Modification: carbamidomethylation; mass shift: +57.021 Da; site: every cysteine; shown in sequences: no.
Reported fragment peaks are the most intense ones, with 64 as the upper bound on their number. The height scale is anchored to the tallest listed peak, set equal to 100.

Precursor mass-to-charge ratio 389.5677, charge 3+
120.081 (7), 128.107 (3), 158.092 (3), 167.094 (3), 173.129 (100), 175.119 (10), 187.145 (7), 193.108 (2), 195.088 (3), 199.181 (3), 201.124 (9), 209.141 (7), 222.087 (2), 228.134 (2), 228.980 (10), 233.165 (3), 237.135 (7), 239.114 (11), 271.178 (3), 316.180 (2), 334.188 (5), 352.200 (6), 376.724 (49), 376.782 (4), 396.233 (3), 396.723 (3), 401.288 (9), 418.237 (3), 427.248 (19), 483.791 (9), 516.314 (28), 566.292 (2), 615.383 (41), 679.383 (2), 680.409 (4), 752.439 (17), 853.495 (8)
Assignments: y1-NH3 = 158.092 | a2 = 173.129 | y1 = 175.119 | b2 = 201.124 | internal HV-CO = 209.141 | internal HV = 237.135 | internal TH = 239.114 | y2-NH3 = 271.178 | internal LTH-H2O = 334.188 | internal LTH = 352.200 | y6^2 = 376.724 | y3 = 401.288 | y7^2 = 427.248 | y8^2 = 483.791 | y4 = 516.314 | y5 = 615.383 | y6 = 752.439 | y7 = 853.495
Top candidate: SLLTHVDIIR
Posterior probability: 99%
Other possibilities: none close
Modifications: none
Monoisotopic mass: 1165.6819 Da
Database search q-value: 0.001
Observed mass: 1165.681 Da
Stretches of unproven order: S1-L2

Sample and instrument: Sample details: organism: Metallosphaera javensis; material: whole cells; treatment: none (host monoculture). Protein digestion was performed with trypsin. Instrument: Orbitrap Exploris 480; fragmentation: HCD.